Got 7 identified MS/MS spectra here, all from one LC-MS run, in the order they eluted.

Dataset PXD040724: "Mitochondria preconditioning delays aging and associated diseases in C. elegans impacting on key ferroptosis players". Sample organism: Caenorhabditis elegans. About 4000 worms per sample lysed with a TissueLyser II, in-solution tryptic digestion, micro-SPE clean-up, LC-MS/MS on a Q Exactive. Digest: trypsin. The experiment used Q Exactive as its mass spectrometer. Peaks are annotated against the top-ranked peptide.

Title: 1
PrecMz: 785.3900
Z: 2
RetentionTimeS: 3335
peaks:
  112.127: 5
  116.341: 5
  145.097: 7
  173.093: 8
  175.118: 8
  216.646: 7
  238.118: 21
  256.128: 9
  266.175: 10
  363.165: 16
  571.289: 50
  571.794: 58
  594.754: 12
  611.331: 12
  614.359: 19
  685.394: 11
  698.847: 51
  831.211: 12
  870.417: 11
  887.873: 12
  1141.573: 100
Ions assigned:
1141.573 y10
571.794 y10++ iso1
698.847 y13++
571.289 y10++
238.118 internal-APS-H2O
614.359 y5
685.394 y6
256.128 internal-APS
175.118 y1
173.093 b2
145.097 a2
Proposed peptide: TAPSAPC(+57.02)AQAPQLTR selected as M+1
Match confidence: probable
Monoisotopic mass: 1567.7777 Da

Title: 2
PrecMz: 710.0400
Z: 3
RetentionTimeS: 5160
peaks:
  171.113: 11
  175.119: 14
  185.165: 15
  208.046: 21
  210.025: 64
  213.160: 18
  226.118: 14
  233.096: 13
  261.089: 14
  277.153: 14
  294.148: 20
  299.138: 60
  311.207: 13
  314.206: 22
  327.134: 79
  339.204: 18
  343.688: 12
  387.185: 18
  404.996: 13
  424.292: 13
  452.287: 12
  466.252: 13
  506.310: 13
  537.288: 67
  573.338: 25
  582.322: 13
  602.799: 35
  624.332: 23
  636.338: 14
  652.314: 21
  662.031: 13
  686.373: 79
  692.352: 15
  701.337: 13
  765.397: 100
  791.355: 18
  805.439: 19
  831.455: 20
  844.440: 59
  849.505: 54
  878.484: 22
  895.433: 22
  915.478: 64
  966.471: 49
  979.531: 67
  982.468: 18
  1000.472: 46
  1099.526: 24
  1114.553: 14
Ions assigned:
686.373 y6
915.478 y9
844.440 y8
1000.472 b9
1099.526 b10
805.439 y15++
387.185 b4
982.468 b9-H2O
582.322 internal-PQKEV
343.688 y6++
171.113 b2
Proposed peptide: GLESMPQKEVIASAPAIEEK selected as M+1
Match confidence: probable
Monoisotopic mass: 2126.0929 Da

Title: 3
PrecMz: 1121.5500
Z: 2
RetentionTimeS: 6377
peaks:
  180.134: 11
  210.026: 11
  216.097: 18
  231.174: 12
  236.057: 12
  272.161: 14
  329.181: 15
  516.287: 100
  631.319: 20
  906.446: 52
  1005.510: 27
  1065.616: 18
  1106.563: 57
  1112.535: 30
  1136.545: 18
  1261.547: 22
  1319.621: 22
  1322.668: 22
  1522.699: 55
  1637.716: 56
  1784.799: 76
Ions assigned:
516.287 y5
1784.799 y16
1106.563 y10
1637.716 y15
1522.699 y14
906.446 y8
1112.535 p-NH3++
1005.510 y9
631.319 y6
216.097 b2
329.181 b3
Proposed peptide: NTLKFDSDDVTVQFDGVNAR selected as M+1
Match confidence: confident
Monoisotopic mass: 2240.0709 Da

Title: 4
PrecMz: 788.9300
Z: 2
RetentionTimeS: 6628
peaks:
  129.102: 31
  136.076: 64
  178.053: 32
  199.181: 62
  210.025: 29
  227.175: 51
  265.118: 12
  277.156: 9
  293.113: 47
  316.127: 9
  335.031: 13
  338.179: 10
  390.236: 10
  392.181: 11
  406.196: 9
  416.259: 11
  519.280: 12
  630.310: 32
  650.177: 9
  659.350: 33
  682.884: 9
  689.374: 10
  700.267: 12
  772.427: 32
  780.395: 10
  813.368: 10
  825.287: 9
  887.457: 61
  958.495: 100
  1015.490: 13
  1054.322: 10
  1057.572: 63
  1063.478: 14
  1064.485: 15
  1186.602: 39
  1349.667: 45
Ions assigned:
958.495 y8
136.076 imm. Y
1057.572 y9
199.181 a2
887.457 y7
227.175 b2
293.113 internal-YE
1349.667 y11
1186.602 y10
659.350 y5
772.427 y6
519.280 b4
265.118 internal-YE-CO
392.181 internal-YEV
416.259 y3
390.236 b3
406.196 internal-LYE
277.156 internal-LY
Proposed peptide: ILYEVADLNEQIR selected as M+1
Match confidence: confident
Monoisotopic mass: 1574.8304 Da

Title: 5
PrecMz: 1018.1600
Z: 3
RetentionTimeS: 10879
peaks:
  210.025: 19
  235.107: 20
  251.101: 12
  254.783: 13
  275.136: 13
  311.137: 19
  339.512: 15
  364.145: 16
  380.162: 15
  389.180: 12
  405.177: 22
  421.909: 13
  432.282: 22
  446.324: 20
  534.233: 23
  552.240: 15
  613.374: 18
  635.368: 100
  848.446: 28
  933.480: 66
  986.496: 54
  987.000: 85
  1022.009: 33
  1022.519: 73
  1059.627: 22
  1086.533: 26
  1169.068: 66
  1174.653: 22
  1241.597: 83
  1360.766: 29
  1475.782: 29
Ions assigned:
987.000 y18++ iso1
1241.597 y22++
1022.519 y19++ iso1
986.496 y18++
1022.009 y19++
1360.766 y13
1475.782 y14
848.446 y16++
1086.533 y20++
432.282 y4
1174.653 y11
1059.627 y10
405.177 internal-AFEG
552.240 b5-H2O
389.180 b4-H2O
Proposed peptide: TAFSYFYEAFEGYDSVDEKVSALTALK selected as M+1
Match confidence: probable
Monoisotopic mass: 3050.4437 Da

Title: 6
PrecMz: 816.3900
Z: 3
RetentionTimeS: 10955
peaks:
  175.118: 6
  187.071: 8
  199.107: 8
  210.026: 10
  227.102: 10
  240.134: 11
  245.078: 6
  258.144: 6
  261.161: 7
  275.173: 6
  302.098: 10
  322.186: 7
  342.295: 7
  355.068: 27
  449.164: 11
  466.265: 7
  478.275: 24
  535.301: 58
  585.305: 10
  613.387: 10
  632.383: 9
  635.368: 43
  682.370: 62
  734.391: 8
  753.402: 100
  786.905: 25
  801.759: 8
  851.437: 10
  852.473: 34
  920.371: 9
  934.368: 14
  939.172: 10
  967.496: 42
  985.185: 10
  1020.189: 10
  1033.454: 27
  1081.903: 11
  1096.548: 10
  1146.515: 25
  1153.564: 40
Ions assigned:
753.402 y7
682.370 y6
535.301 y5
967.496 y9
1153.564 y11
852.473 y8
1033.454 b10
1146.515 b11
478.275 y4
934.368 b9
240.134 internal-SAV-H2O
449.164 internal-FGED
1096.548 y10
302.098 internal-GED
187.071 internal-GE
322.186 y2
261.161 internal-LF
175.118 y1
245.078 internal-ED
258.144 internal-SAV
Proposed peptide: IAMETDDSAVLFGEDVAFGGVFR selected as M+1
Match confidence: confident
Monoisotopic mass: 2445.1522 Da

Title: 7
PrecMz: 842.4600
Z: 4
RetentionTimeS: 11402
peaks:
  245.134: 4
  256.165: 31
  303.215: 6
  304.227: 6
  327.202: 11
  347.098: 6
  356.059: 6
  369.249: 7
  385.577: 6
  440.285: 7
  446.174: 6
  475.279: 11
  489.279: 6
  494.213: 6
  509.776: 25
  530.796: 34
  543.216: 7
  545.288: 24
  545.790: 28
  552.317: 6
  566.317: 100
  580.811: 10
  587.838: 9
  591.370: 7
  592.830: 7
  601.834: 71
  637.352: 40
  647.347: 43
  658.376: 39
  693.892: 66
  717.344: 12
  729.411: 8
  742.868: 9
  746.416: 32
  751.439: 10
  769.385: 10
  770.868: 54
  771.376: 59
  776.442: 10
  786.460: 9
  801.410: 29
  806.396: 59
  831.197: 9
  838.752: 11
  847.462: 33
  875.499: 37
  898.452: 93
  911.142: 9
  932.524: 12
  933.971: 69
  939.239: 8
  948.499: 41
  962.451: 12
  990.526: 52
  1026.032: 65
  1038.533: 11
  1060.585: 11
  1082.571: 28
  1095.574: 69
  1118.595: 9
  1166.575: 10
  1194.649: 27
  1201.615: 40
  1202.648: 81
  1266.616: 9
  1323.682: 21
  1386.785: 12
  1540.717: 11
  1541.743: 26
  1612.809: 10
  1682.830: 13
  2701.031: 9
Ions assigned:
566.317 b13++
898.452 y17++
1202.648 b14
601.834 b14++
1095.574 y10
933.971 y18++
693.892 b16++
1026.032 y20++
806.396 y15++
771.376 y14++ iso1
770.868 y14++
990.526 y19++
647.347 y6
948.499 y9
658.376 b15++
875.499 b10
530.796 b12++
847.462 y8
746.416 y7
256.165 internal-AAI
1082.571 y21++
1194.649 y11
1323.682 y12
1682.830 y16
1386.785 b16
932.524 b11
1060.585 b12
1540.717 y14
327.202 internal-AAIA
776.442 b9
592.830 b14-H2O++
369.249 internal-AIAI
591.370 b6
303.215 y2
Proposed peptide: ILIHGGAGGVGQAAIAIALAAGC(+57.02)EVFTTVGSAEKR selected as M+1
Match confidence: confident
Monoisotopic mass: 3364.7925 Da